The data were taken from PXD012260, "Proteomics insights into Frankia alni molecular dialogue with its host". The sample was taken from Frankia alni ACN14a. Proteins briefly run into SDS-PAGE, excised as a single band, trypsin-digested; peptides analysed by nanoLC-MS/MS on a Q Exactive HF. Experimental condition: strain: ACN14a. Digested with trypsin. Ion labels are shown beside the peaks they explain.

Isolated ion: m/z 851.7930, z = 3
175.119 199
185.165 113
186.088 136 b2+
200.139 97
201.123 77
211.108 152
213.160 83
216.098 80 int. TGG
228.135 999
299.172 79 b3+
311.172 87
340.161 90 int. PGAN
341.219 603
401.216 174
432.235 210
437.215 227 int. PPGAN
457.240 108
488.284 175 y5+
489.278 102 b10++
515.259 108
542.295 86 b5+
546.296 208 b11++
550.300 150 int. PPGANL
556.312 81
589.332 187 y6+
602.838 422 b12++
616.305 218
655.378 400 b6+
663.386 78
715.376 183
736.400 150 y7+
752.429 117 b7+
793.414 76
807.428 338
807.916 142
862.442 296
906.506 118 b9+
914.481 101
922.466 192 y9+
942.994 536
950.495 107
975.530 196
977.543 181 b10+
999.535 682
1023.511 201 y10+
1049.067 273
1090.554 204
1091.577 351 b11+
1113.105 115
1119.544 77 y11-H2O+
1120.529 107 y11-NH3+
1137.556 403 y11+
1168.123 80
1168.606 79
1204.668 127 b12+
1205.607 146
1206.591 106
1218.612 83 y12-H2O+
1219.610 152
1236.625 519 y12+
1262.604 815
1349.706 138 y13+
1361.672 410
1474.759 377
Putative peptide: ANLKDLPPGANLIVNTDAFTGGNLK
Certainty: confident
Other candidates: none found
Elemental formula: C113H185N31O36
Theoretical neutral mass: 2552.3599 Da
Matched intensity: 37%
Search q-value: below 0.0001
Source protein: Oxidoreductase,alpha subunit (FRAAL1051, Q0RRU9)
Residues: 126-150
Protein's organism: Frankia alni
Measured neutral mass: 2552.357 Da
Further peaks fit a co-eluting peptide: VQLVGDDLFVTNPER, charge 2, m/z 851.44; its peaks: y1+ (175.119); b2+ (228.135); b3+ (341.219); y3+ (401.216); y4+ (515.259); y5+ (616.305); y6+ (715.376); y7+ (862.442); y8+ (975.530); y9+ (1090.554); y11+ (1262.604); y12+ (1361.672); y13+ (1474.759)